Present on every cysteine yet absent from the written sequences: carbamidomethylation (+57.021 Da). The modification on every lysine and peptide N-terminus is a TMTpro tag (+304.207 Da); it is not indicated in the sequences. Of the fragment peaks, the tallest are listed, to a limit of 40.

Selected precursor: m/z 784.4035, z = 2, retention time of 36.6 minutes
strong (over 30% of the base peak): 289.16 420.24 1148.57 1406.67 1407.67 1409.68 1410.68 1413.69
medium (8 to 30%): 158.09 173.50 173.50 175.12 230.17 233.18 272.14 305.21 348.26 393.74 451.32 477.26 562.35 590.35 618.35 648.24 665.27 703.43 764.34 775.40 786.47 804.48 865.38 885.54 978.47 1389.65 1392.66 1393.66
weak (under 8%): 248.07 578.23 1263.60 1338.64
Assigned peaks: y10 = 1148.57, y2 = 289.16, b1 = 420.24, y1 = 175.12, b3 = 590.35, b4 = 703.43, b2 = 477.26, y2-17 = 272.14, a3 = 562.35, intact tag = 305.21, y8 = 978.47, b5 = 804.48, y7 = 865.38, y5 = 665.27, b5-18 = 786.47, p-18(2+) = 775.40, y6 = 764.34, y5-17 = 648.24, y1-17 = 158.09, b6-18 = 885.54, y4 = 578.23, int(SC) = 248.07
Best candidate: DGILTVSCENR, probability 0.99
PTMs: only the fixed ones
Chemical formula: C58[13C]7H111N17[15N]2O23S
Theoretical neutral mass: 1566.7996 Da
Mass error: -4.6 ppm
Cleavages seen: 9 of 10
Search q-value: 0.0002
Protein match: SLIT and NTRK-like family, member 5 (Slitrk5, M0R9U3)
Location: 58-68
Observed mass: 1566.792 Da
Order taken from the database: C8-E9

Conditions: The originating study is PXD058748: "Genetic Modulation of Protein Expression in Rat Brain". The sample was prepared from Rattus norvegicus. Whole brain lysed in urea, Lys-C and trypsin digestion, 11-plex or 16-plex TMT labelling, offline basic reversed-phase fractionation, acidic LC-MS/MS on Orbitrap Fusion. Sample conditions: material: whole brain. The digest was prepared with trypsin. MS2 spectra: HCD, acquired on Orbitrap Fusion.